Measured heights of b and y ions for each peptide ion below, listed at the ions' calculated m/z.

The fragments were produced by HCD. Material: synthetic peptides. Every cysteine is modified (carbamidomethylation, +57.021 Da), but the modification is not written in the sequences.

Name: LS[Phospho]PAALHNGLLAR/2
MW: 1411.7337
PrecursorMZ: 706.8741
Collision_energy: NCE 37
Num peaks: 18
175.119 14 y1
246.156 7 y2
281.090 2 b2
359.240 5 y3
390.727 29 y7(2+)
447.269 8 y8(2+)
449.180 1 b4
472.324 3 y4
482.788 12 y9(2+)
518.307 3 y10(2+)
529.346 20 y5
566.833 17 y11(2+)
643.389 57 y6
780.448 100 y7
893.532 44 y8
964.569 38 y9
1035.606 29 y10
1132.659 8 y11

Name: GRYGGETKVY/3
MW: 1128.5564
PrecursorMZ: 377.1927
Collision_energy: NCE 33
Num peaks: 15
182.081 45 y1
214.130 57 b2
246.122 2 b5(2+)
255.650 2 y4(2+)
281.150 13 y2
377.193 16 b3
409.245 19 y3
434.215 43 b4
474.749 12 b9(2+)
491.236 100 b5
510.292 23 y4
620.279 25 b6
639.335 2 y5
721.326 14 b7
849.421 8 b8

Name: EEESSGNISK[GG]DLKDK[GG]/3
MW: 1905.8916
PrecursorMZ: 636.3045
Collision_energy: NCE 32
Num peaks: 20
259.092 36 b2
261.156 36 y1
376.183 48 y2
487.767 12 y6(2+)
504.278 54 y3
531.283 26 y7(2+)
587.825 24 y8(2+)
617.362 47 y4
644.846 28 y9(2+)
673.357 20 y10(2+)
716.873 22 y11(2+)
732.389 84 y5
733.263 3 b7
760.389 31 y12(2+)
824.910 12 y13(2+)
974.527 28 y6
1061.559 100 y7
1174.643 13 y8
1288.686 4 y9
1345.707 5 y10

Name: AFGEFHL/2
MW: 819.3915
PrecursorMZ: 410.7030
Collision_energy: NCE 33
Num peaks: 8
219.113 14 b2
269.161 100 y2
276.134 3 b3
375.184 4 y6(2+)
416.229 31 y3
545.272 6 y4
602.293 84 y5
749.362 9 y6

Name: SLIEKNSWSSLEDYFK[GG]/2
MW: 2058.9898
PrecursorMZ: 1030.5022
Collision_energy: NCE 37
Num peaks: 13
201.123 44 b2
261.156 100 y1
314.207 15 b3
408.224 71 y2
443.250 8 b4
571.287 11 y3
685.388 10 b6
686.314 4 y4
772.420 9 b7
1015.473 2 y7
1132.563 2 b10
1375.616 2 y10
1489.717 3 b13

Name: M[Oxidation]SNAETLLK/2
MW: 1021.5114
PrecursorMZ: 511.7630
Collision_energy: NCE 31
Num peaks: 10
147.113 100 y1
235.075 51 b2
260.197 62 y2
349.118 17 b3
373.281 25 y3
474.329 67 y4
603.371 59 y5
674.408 80 y6
788.451 87 y7
875.483 55 y8

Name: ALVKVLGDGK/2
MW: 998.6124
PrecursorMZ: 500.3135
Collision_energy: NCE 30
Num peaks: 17
147.113 12 y1
185.128 73 b2
204.134 100 y2
284.197 18 b3
358.719 19 y7(2+)
376.183 29 y4
408.253 59 y8(2+)
412.292 7 b4
464.795 18 y9(2+)
489.267 40 y5
511.360 25 b5
588.335 73 y6
624.444 16 b6
716.430 82 y7
796.493 33 b8
815.499 64 y8
853.514 4 b9

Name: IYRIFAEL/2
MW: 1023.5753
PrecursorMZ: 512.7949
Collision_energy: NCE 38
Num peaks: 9
132.102 100 y1
277.155 10 b2
433.256 60 b3
546.340 23 b4
693.408 57 b5
748.435 22 y6
764.445 70 b6
893.488 68 b7
911.499 39 y7

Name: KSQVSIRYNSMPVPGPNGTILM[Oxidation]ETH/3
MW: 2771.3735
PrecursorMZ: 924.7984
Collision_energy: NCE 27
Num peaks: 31
156.077 21 y1
257.124 6 y2
386.167 2 y3
443.261 1 b4
533.202 3 y4
564.771 10 y10(2+)
582.312 5 b10(2+)
593.282 2 y11(2+)
641.808 100 y12(2+)
646.286 5 y5
647.832 23 b11(2+)
696.359 24 b12(2+)
739.869 6 y14(2+)
745.893 61 b13(2+)
759.371 3 y6
794.419 4 b14(2+)
822.930 5 b15(2+)
917.440 2 y8
1031.483 1 y9
1064.054 2 b20(2+)
1065.509 1 y19(2+)
1076.585 1 b9
1128.535 5 y10
1163.617 1 b10
1165.567 1 y21(2+)
1185.557 4 y11
1282.610 22 y12
1294.657 7 b11
1309.159 1 b24(2+)
1322.646 3 y24(2+)
1490.778 9 b13

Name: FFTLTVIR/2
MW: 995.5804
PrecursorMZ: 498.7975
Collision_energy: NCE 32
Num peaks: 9
175.119 7 y1
288.203 3 y2
295.144 16 b2
387.271 6 y3
396.192 6 b3
488.319 30 y4
601.403 24 y5
702.451 100 y6
849.519 15 y7

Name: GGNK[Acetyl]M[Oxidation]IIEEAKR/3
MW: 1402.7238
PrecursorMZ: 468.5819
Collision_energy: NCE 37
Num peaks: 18
115.050 8 b2
175.119 59 y1
187.629 4 y3(2+)
229.093 4 b3
303.214 8 y2
316.672 6 y5(2+)
373.214 10 y6(2+)
374.251 25 y3
399.199 14 b4
429.756 10 y7(2+)
503.294 38 y4
546.234 16 b5
588.326 16 y9(2+)
632.336 100 y5
659.318 9 b6
745.420 38 y6
858.504 17 y7
1005.540 7 y8

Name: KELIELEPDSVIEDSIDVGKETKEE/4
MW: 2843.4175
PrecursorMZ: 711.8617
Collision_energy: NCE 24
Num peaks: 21
148.060 32 y1
428.245 4 b7(2+)
484.313 4 b4
531.261 16 y14(3+)
577.801 4 b10(2+)
613.356 16 b5
627.335 4 b11(2+)
663.988 100 y18(3+)
675.325 20 y12(2+)
707.002 4 y19(3+)
726.440 20 b6
739.846 44 y13(2+)
796.388 72 y14(2+)
845.923 8 y15(2+)
855.482 44 b7
889.439 8 y16(2+)
919.473 8 y8
946.952 8 y17(2+)
995.479 32 y18(2+)
1154.594 8 b10
1253.662 4 b11